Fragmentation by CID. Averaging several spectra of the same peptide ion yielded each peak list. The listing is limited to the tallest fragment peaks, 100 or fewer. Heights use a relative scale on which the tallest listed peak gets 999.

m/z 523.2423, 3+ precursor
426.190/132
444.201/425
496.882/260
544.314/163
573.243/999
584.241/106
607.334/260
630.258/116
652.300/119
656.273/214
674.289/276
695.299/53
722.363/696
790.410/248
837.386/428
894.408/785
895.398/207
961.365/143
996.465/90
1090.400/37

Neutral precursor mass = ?
Taking the proton mass 1.00728 off the m/z and then multiplying by 3 gives 1566.705 Da.

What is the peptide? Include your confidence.
KDAEETGDDEFLAK, probability 99%

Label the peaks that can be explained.
- y5, 607.334
- y6, 722.363
- y7, 837.386
- y8, 894.408
- b4, 444.201
- b5, 573.243
- b6, 674.289
- b9, 961.365
- b10, 1090.400
- b4-H2O, 426.190
- b6-H2O, 656.273
- y8 13C, 895.398